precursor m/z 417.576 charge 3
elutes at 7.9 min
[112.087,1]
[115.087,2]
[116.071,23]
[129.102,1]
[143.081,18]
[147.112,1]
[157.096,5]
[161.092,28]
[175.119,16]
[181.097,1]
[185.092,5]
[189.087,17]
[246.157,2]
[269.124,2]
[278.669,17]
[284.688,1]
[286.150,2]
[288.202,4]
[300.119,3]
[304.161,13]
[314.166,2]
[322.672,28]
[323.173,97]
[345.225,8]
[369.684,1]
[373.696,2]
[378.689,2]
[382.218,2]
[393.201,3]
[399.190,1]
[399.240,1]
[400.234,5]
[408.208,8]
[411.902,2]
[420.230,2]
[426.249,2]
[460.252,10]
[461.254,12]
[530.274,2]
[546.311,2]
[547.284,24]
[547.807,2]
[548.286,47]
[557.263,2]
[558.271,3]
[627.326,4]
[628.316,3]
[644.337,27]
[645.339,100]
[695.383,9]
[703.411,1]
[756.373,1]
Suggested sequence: AALRPADGPARR
Estimated confidence: very likely, 90%
Molecular formula: C52H91N21O15; Taxon: Akkermansia muciniphila; Stretches of unproven order: L3-R4, P5-D7, G8-R11
Fragment ions:
| m/z | ion |
|---|---|
| 112.087 | immonium R-NH3 |
| 115.087 | a2 |
| 143.081 | b2 |
| 175.119 | y1 |
| 246.157 | b5-H2O++ |
| 278.669 | y5++ |
| 411.902 | precursor-NH3+++ |
| 420.230 | y8++ |
| 546.311 | y10-NH3++ |
| 695.383 | b7 |
Probable second peptide in the scan: STPSDVAR (2+, m/z 416.71): b2 189.087, y3 345.225, y4 460.252, y5 547.284, y6 644.337

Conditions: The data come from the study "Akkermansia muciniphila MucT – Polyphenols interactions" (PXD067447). The sample comes from Akkermansia muciniphila ATCC BAA-835. Recorded for this sample: strain: MucT (ATCC BAA-835); material: cells; medium: basal medium; treatment: vehicle control; time: 12 h. Enzyme used for proteolysis: trypsin. The measurements used Orbitrap Exploris 480 as the mass spectrometer and HCD for fragmentation.